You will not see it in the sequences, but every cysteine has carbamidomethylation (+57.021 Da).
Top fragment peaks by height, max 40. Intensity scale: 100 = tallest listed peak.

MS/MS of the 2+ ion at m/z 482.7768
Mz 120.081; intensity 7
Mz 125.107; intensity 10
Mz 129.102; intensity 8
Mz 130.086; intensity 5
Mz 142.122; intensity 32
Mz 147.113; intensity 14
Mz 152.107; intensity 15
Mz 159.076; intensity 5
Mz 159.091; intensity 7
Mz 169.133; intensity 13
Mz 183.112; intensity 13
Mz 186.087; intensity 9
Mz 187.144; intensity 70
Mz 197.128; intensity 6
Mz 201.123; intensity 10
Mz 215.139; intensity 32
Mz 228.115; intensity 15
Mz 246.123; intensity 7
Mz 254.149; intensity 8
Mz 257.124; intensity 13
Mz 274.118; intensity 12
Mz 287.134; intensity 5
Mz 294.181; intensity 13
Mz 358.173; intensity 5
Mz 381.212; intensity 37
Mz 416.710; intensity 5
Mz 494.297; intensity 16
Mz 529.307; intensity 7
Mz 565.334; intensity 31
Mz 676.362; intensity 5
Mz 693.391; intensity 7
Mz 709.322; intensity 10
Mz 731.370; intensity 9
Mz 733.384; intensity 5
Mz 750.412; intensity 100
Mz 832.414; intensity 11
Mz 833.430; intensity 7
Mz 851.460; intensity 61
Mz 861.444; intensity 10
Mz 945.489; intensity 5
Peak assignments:
ion	m/z
y_1	147.113
y_2	294.181
y_3	381.212
y_4	494.297
y_5	565.334
y_6	693.391
y_7	750.412
y_8	851.460
b_2	215.139
y_1-H2O	129.102
y_1-NH3	130.086
y_6-NH3	676.362
y_7-NH3	733.384
b_2-H2O	197.128
b_3-H2O	254.149
a_2	187.144
internal-TG	159.076
internal-LS-H2O	183.112
internal-GQ	186.087
internal-LS	201.123
internal-GQA	257.124
internal-TGQ	287.134
internal-TGQA	358.173
immonium F	120.081
Putative IDs:
1) LTGQALSFK - 99%
Formula: C44H73N11O13
Calculated monoisotopic mass: 963.5389 Da
Precursor error: +0.1 ppm
Matched intensity: 74%
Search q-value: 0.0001
Observed mass: 963.539 Da
Order not fixed by the main ion series: none

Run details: The sample was prepared from Marchantia polymorpha. Sample details: run type: fraction series; material: thallus with rhizoids; pooled conditions: Tak-1, Tak-2, Mpfer-1, Mpmri-1; extract: strong cation exchange fractionation; fraction: SCX fraction 7. Peptides were produced with trypsin as the protease. Peptides were fragmented with HCD and the spectra were recorded on Q Exactive Plus.